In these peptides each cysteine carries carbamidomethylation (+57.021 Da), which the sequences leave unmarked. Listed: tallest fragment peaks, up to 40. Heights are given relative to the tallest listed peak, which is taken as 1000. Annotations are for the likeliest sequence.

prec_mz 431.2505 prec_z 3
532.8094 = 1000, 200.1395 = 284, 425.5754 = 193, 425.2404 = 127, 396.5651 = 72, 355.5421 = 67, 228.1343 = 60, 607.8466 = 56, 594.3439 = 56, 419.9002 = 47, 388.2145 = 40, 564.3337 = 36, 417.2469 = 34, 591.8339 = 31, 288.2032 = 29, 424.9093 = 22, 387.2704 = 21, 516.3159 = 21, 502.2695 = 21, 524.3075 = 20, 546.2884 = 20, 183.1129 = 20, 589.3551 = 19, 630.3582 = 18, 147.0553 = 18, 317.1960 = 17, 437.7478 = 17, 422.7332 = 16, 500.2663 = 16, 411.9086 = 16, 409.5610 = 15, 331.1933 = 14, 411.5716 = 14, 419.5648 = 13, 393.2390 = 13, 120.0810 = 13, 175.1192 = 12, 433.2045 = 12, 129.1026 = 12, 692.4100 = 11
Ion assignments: y8^2+ 532.8094, a2 200.1395, precursor-NH3^3+ 425.5754, y8^3+ 355.5421, b2 228.1343, y3 387.2704, y9^2+ 589.3551, y9^3+ 393.2390, y1 175.1192
Peptide candidates:
#1 NIPRWTHLVR 0.90
PTMs: none
Elemental formula: C59H94N20O13
Calculated mass: 1290.7309 Da
Precursor error: -1.0 ppm
Share of listed intensity explained: 66%
Residues whose order the peaks leave open: P3-H7, L8-V9

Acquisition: Experimental condition: run type: standard. Which fragmentation method? HCD. These are synthetic peptides, not a digest.